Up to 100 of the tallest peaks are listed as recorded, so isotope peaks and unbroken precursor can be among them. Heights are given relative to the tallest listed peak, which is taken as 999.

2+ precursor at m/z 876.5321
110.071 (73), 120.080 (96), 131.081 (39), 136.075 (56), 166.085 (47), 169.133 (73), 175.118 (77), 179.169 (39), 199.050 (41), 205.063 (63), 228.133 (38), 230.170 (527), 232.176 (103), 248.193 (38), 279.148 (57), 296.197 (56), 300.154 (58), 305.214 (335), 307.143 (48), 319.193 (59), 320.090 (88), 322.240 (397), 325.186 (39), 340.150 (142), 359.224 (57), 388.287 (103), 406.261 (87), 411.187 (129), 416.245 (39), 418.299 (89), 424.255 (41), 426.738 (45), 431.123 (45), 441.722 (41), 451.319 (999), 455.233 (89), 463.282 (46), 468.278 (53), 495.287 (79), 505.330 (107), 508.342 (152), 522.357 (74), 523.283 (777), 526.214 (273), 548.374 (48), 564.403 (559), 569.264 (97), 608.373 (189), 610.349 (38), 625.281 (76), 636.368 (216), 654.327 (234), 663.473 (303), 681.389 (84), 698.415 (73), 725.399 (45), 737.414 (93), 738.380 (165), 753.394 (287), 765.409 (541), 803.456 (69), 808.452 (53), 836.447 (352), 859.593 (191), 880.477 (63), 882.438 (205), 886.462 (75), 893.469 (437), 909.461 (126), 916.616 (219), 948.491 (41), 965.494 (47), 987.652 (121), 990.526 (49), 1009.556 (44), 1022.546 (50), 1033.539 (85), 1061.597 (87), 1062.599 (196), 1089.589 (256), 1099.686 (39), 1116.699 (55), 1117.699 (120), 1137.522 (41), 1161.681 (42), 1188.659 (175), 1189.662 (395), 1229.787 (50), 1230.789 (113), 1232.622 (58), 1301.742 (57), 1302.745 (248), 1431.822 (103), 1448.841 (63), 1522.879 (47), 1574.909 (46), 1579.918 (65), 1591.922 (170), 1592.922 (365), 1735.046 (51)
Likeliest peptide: [TMTpro]-W[Dioxidation]IEAGPVVLK[TMTpro] (fairly high, 90%)
Modified residues: a TMTpro tag on the N-terminus, dioxidation on W1 and a TMTpro tag on K10; Formula: C70[13C]14H136N14[15N]4O21; Monoisotopic mass: 1751.0479 Da; Mass error: +1.0 ppm; Matched intensity: 45%; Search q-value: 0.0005; Protein match: Inactive tyrosine-protein kinase 7 (Ptk7, Q8BKG3); Organism: Mus musculus; Measured neutral mass: 1751.050 Da; Order not fixed by the main ion series: none
Fragment annotation: 451.319 (y1+) | 564.403 (y2+) | 663.473 (y3+) | 859.593 (y5+) | 916.616 (y6+) | 987.652 (y7+) | 1116.699 (y8+) | 1229.787 (y9+) | 523.283 (b1+) | 636.368 (b2+) | 765.409 (b3+) | 836.447 (b4+) | 893.469 (b5+) | 990.526 (b6+) | 1089.589 (b7+) | 1188.659 (b8+) | 1301.742 (b9+) | 495.287 (a1+) | 608.373 (a2+) | 737.414 (a3+) | 808.452 (a4+) | 1061.597 (a7+) | 296.197 (internal PVV) | 325.186 (internal AGPV) | 305.214 (tag ion)

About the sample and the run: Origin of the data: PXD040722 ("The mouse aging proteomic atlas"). Species of origin: Mus musculus. Sample conditions: strain: C57BL/6J; genotype: wild type; mixed in run: ages 6, 15, 24 and 30 months. Digested with trypsin. Mass spectrometer: Orbitrap Fusion Lumos.